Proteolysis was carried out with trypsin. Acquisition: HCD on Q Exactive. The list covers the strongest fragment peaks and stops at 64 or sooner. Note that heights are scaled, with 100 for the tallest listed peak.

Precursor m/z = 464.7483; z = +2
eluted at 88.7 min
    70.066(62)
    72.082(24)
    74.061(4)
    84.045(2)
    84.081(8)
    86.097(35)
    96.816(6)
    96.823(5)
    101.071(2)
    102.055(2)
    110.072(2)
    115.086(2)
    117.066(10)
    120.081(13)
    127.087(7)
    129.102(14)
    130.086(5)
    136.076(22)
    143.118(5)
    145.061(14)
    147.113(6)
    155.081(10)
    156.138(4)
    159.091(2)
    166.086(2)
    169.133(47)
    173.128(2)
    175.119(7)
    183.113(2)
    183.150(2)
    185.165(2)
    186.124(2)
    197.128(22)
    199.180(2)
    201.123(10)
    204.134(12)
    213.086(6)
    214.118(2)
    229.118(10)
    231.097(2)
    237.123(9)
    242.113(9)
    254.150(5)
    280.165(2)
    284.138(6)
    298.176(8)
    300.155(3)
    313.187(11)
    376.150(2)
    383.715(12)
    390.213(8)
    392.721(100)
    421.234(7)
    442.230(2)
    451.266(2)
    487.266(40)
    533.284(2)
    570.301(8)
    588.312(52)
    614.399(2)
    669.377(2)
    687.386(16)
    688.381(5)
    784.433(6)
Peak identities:
y1 +K: 147.113
y2 +G: 204.134
y3 +W: 390.213
y4 +P: 487.266
y5 +T: 588.312
y6 +V: 687.386
y7 +P: 784.433
y7(2+): 392.721
y8(2+) +G: 421.234
b2 +SG: 145.061
b3 +P: 242.113
b5 +VT: 442.230
y1-H2O: 129.102
y1-NH3: 130.086
y2-H2O: 186.124
y5-H2O: 570.301
y6-H2O: 669.377
y7-H2O(2+): 383.715
a2: 117.066
a3: 214.118
GP-CO internal: 127.087
GP internal: 155.081
PV-CO internal: 169.133
VT-CO internal: 173.128
VT-H2O internal: 183.113
PV internal: 197.128
VT internal: 201.123
GPV internal: 254.150
PVT-H2O internal: 280.165
PW internal: 284.138
PVT internal: 298.176
immonium P: 70.066
immonium V: 72.082
immonium T: 74.061
immonium K-NH3: 84.081
immonium W: 159.091
Suggested sequence: SGPVTPWGK
Confidence in the match: 99%
Next best: none in contention
Modifications: none
Chemical formula: C43H65N11O12
Calculated monoisotopic mass: 927.4814 Da
Error: +0.7 ppm
Matched intensity: 76%
Backbone bonds with an ion: 8 of 8
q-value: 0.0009
Precursor neutral mass: 927.482 Da